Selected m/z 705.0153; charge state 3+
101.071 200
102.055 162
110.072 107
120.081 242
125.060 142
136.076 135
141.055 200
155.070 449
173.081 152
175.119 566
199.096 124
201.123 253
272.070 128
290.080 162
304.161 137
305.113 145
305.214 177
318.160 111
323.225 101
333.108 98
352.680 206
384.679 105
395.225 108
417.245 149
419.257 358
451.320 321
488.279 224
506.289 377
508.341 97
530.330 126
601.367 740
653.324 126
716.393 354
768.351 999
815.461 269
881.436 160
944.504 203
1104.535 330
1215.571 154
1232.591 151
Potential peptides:
1) (+304.21)-NSM(+15.99)DIQC(+57.02)EVDALLER [0.99]
Modified residues: a TMTpro tag on the N-terminus, oxidation on M3 and carbamidomethylation on C7
Calculated monoisotopic mass: 2112.0152 Da
Precursor mass error: +4.2 ppm
Species: Homo sapiens
Precursor neutral mass: 2112.024 Da
Annotated peaks:
101.071 → Q immonium
102.055 → E immonium
175.119 → y1
272.070 → internal-C(+57.02)E-H2O
290.080 → internal-C(+57.02)E
304.161 → y2
305.214 → whole tag
417.245 → y3
419.257 → b1
488.279 → b2-H2O
506.289 → b2
530.330 → y4
601.367 → y5
653.324 → b3
716.393 → y6
768.351 → b4
815.461 → y7
881.436 → b5
944.504 → y8
1104.535 → y9
1215.571 → y10-NH3
1232.591 → y10

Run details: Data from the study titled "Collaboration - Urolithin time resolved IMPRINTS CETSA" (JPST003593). Sample: Homo sapiens. Digestion of the proteins employed trypsin. Acquired on Q Exactive with HCD.